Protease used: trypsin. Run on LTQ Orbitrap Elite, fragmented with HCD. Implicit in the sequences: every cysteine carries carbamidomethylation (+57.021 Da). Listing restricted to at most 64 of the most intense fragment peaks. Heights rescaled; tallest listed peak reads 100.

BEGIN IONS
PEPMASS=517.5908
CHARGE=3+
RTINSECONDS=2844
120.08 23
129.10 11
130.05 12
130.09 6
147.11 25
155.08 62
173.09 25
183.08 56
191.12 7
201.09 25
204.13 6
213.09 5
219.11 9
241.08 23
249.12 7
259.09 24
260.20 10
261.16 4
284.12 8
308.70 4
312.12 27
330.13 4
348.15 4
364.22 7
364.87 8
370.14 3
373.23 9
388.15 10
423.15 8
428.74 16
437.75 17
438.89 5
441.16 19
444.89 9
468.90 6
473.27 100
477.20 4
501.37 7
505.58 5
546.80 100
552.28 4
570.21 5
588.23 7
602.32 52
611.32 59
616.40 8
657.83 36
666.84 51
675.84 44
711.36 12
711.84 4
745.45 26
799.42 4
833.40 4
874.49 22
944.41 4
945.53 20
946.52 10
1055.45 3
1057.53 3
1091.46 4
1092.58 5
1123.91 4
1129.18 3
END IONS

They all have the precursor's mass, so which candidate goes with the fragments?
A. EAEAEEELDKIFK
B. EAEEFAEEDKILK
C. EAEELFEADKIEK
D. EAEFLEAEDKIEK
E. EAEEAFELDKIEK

The answer is B, EAEEFAEEDKILK. Matching b and y ions: 7 for A, 18 for B, 8 for C, 7 for D and 12 for E.

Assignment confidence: firm
Annotated peaks:
473.27 y8^2+
546.80 y9^2+
611.32 y10^2+
183.08 b2-18
602.32 y10-18^2+
666.84 y11-18^2+
675.84 y11^2+
312.12 b3-18
745.45 y6
201.09 b2
173.09 a2
147.11 y1
259.09 internal-EE
241.08 internal-EE-18
120.08 imm(F)
874.49 y7
945.53 y8
441.16 b4-18
437.75 y7^2+
428.74 y7-18^2+
711.36 y12^2+
129.10 y1-18
260.20 y2
219.11 internal-FA
373.23 y6^2+
616.40 y5
191.12 internal-FA-28
364.22 y6-18^2+
501.37 y4
588.23 b5-18
130.09 y1-17
1092.58 y9
330.13 b3
477.20 internal-AEEF
348.15 internal-EFA
308.70 y5^2+